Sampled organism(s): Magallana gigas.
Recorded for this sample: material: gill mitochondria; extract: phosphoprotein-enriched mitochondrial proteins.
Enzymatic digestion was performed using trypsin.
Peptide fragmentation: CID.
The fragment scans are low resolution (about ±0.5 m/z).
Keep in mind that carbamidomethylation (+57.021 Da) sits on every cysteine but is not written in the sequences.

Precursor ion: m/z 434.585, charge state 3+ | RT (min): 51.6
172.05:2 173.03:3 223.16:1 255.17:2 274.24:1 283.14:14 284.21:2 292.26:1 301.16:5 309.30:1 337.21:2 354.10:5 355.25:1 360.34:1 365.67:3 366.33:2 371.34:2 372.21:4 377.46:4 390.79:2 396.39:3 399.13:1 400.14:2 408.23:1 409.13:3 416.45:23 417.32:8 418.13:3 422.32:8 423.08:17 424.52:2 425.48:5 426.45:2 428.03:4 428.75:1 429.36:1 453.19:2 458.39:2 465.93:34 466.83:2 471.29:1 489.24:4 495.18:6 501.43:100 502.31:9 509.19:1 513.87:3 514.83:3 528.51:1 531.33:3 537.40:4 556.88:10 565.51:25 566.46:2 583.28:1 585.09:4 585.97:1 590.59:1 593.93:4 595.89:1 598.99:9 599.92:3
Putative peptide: DGVAKTASTKVPK
Estimated confidence: probable, 95%
Mods: none
Elemental formula: C56H100N16O19
Calculated mass: 1300.7351 Da
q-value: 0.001
Neutral mass: 1300.733 Da
Order not fixed by the main ion series: V3-K13
Fragment matches: [(565.51, "y11²⁺"), (593.93, "y12²⁺"), (173.03, "b2"), (416.45, "y8²⁺ or b9²⁺")]